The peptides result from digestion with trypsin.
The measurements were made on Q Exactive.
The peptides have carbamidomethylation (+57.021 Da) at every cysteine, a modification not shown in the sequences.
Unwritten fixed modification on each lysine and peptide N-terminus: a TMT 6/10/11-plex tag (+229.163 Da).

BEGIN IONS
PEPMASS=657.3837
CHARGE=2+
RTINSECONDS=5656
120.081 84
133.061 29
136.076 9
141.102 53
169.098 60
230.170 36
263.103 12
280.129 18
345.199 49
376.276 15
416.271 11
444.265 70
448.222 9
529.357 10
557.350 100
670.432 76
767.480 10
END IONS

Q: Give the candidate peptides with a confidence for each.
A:
  DVILPVPAFN 99%

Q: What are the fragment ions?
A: 133.061 -> y1 | 280.129 -> y2 | 448.222 -> y4 | 345.199 -> b1 | 444.265 -> b2 | 557.350 -> b3 | 670.432 -> b4 | 767.480 -> b5 | 263.103 -> y2-NH3 | 416.271 -> a2 | 529.357 -> a3 | 141.102 -> int. PA-CO | 169.098 -> int. PA | 120.081 -> F immonium | 230.170 -> whole tag

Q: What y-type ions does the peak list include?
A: y1, y2 and y4.

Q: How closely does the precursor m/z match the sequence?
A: By calculation the m/z is 657.3870, which means an error of -5.0 ppm.